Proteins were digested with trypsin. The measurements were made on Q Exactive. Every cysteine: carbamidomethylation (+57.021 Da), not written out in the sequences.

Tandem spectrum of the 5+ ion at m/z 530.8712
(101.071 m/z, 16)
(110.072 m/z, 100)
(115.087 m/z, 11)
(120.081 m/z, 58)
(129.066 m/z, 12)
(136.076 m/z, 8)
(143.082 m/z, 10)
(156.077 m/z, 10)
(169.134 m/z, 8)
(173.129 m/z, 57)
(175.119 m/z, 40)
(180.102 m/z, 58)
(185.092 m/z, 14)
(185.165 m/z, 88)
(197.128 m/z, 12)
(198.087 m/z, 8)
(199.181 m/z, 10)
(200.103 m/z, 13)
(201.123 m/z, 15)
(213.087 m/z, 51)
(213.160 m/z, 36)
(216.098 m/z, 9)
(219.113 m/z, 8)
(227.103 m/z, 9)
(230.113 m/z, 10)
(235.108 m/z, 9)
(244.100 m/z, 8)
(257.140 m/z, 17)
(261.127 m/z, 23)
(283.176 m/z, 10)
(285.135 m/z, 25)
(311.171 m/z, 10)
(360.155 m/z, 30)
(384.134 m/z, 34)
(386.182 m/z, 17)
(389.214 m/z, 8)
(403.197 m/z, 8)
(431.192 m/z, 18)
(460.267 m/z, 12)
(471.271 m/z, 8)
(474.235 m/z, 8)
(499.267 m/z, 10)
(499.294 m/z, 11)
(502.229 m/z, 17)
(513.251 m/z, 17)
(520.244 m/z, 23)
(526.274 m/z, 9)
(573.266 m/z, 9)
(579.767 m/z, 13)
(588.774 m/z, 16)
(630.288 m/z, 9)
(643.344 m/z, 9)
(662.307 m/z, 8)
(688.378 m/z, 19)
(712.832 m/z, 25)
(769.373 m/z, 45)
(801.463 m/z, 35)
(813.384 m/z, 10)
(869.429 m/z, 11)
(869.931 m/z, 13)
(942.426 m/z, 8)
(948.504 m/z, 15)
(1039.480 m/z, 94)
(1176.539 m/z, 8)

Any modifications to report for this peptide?
Nope.

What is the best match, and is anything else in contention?
#1 IVPDFAAAGASIITFHPEASEHVDR (99%)

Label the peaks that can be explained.
101.071 internal AG-CO; 110.072 imm H; 115.087 internal AA-CO; 120.081 imm F; 129.066 internal AG; 143.082 internal AA; 169.134 internal VP-CO; 173.129 internal SI-CO; 175.119 y1; 185.092 internal PD-CO; 185.165 a2; 197.128 internal VP; 198.087 internal GAS-H2O; 200.103 internal AAG; 201.123 internal SI; 213.087 internal PD; 213.160 b2; 216.098 internal GAS; 219.113 y5+++; 227.103 internal PE; 257.140 internal FH-CO; 285.135 internal FH; 360.155 internal PDF; 386.182 internal TFH; 389.214 y3; 431.192 internal PDFA; 499.267 internal ITFH; 502.229 internal PDFAA; 513.251 y13+++; 520.244 y9++; 526.274 y4; 573.266 internal PDFAAA; 579.767 y10-H2O++; 588.774 y10++; 643.344 b6; 662.307 y11++; 712.832 y12++; 769.373 y13++; 813.384 y7; 869.429 y15++; 869.931 y15++ isotope; 942.426 y8; 1039.480 y9; 1176.539 y10

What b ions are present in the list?
b2 and b6.

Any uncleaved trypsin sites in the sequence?
It has none.

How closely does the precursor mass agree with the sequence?
Computed m/z 530.8710, giving +0.3 ppm error.